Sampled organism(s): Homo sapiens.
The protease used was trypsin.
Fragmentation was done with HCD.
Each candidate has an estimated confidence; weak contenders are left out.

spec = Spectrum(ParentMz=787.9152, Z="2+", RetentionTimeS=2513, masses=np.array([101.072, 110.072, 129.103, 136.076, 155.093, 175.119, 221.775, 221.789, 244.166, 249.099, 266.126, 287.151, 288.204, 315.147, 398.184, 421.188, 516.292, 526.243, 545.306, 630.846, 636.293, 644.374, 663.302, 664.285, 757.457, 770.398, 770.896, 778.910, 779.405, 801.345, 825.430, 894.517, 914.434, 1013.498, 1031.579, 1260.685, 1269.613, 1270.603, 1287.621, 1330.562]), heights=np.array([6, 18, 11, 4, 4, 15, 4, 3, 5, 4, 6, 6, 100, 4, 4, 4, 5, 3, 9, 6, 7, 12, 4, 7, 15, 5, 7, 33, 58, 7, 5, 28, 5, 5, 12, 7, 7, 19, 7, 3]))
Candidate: QWTQHHLVAADIR (confidence 99%)
Molecular formula: C70H107N23O19
Precursor mass error: +2.8 ppm
Bond coverage: 8 of 12
Source protein: Neurogenic locus notch homolog protein 3 (NOTCH3, Q9UM47)
Species: Homo sapiens
Precursor neutral mass: 1573.816 Da
Order not fixed by the main ion series: Q1-W2, T3-Q4, A9-D11
Fragment annotation:
y1	175.119
y2	288.204
y5	545.306
y6	644.374
y7	757.457
y8	894.517
y9	1031.579
y9^2	516.292
y11	1260.685
y11^2	630.846
b2	315.147
b11	1287.621
b3-H2O	398.184
b4-H2O	526.243
b5-H2O	663.302
b5-NH3	664.285
b6-NH3	801.345
b7-NH3	914.434
b8-NH3	1013.498
b11-H2O	1269.613
b11-NH3	1270.603
a1	101.072
a2	287.151
prec-H2O^2	778.910
prec-NH3^2	779.405
internal QH	266.126
immonium H	110.072